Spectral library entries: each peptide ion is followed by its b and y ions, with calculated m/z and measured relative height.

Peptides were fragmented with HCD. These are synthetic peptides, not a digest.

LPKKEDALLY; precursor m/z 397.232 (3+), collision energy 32
182.081 : 100.0 "y1"
211.144 : 5.8 "b2"
295.165 : 3.7 "y2"
339.239 : 4.5 "b3"
356.205 : 4.9 "b6(2+)"
391.724 : 49.9 "b7(2+)"
448.266 : 15.7 "b8(2+)"
467.334 : 1.8 "b4"
596.377 : 3.2 "b5"
711.404 : 6.7 "b6"
782.441 : 66.4 "b7"
895.525 : 37.5 "b8"

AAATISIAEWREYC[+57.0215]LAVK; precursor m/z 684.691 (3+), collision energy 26
143.081 : 25.5 "b2"
147.113 : 5.0 "y1"
214.119 : 10.7 "b3"
246.181 : 3.5 "y2"
315.166 : 11.5 "b4"
317.218 : 2.0 "y3"
428.250 : 3.3 "b5"
430.302 : 1.0 "y4"
515.282 : 1.0 "b6"
519.774 : 0.5 "y8(2+)"
590.333 : 1.0 "y5"
612.813 : 6.9 "y9(2+)"
677.335 : 6.1 "y10(2+)"
712.853 : 19.5 "y11(2+)"
753.396 : 1.2 "y6"
769.395 : 17.3 "y12(2+)"
812.911 : 100.0 "y13(2+)"
869.453 : 47.5 "y14(2+)"
882.439 : 1.4 "y7"
919.977 : 39.9 "y15(2+)"
955.496 : 50.7 "y16(2+)"
991.014 : 4.2 "y17(2+)"
1224.619 : 0.7 "y9"
1353.662 : 0.5 "y10"
1424.699 : 0.6 "y11"

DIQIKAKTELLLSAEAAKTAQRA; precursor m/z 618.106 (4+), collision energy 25
229.118 : 29.7 "b2"
357.177 : 24.8 "b3"
373.219 : 9.3 "y7(2+)"
408.738 : 12.5 "y8(2+)"
470.261 : 11.9 "b4"
473.259 : 5.9 "y9(2+)"
508.778 : 17.2 "y10(2+)"
514.293 : 5.5 "b9(2+)"
546.299 : 23.3 "y5"
552.294 : 47.9 "y11(2+)"
558.312 : 19.3 "y16(3+)"
608.836 : 100.0 "y12(2+)"
624.690 : 7.7 "y18(3+)"
627.377 : 13.8 "b11(2+)"
665.378 : 54.3 "y13(2+)"
667.388 : 16.3 "y19(3+)"
683.919 : 9.1 "b12(2+)"
705.083 : 33.9 "y20(3+)"
721.920 : 26.1 "y14(2+)"
742.090 : 27.0 "b21(3+)"
747.769 : 51.1 "y21(3+)"
786.441 : 10.0 "y15(2+)"

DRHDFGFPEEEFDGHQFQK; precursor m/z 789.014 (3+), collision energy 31
147.113 : 32.0 "y1"
364.659 : 18.1 "b6(2+)"
422.240 : 9.0 "y3"
438.193 : 10.5 "b7(2+)"
503.741 : 8.1 "y8(2+)"
524.221 : 21.8 "b4"
550.298 : 10.3 "y4"
551.241 : 9.8 "b9(2+)"
680.284 : 8.3 "b11(2+)"
687.357 : 8.2 "y5"
728.311 : 33.3 "b6"
744.379 : 35.8 "y6"
745.831 : 29.7 "y12(2+)"
859.406 : 21.7 "y7"
875.379 : 100.0 "b7"
972.401 : 10.3 "b16(2+)"
972.432 : 10.3 "b8"
1006.474 : 24.3 "y8"
1101.475 : 19.8 "b9"
1135.517 : 15.9 "y9"
1264.559 : 10.9 "y10"
1359.560 : 8.8 "b11"
1393.602 : 9.4 "y11"

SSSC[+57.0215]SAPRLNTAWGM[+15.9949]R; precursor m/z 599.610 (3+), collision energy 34
175.071 : 31.2 "b2"
175.119 : 20.1 "y1"
283.131 : 2.1 "y4(2+)"
379.176 : 12.4 "y3"
560.788 : 3.2 "y9(2+)"
565.255 : 24.7 "y4"
609.314 : 52.1 "y10(2+)"
636.292 : 8.5 "y5"
644.833 : 31.3 "y11(2+)"
688.349 : 100.0 "y12(2+)"
737.340 : 6.4 "y6"
768.364 : 37.9 "y13(2+)"
811.880 : 44.8 "y14(2+)"
855.396 : 5.3 "y15(2+)"
964.467 : 3.3 "y8"

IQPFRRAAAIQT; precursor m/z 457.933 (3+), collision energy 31
120.066 : 27.8 "y1"
242.150 : 12.3 "b2"
248.124 : 1.3 "y2"
399.740 : 1.5 "b6(2+)"
435.259 : 0.8 "b7(2+)"
470.777 : 8.0 "b8(2+)"
506.296 : 100.0 "b9(2+)"
517.299 : 0.8 "y9(2+)"
562.838 : 47.4 "b10(2+)"
565.825 : 31.1 "y10(2+)"
626.867 : 23.5 "b11(2+)"
629.854 : 3.4 "y11(2+)"
1011.585 : 2.6 "b9"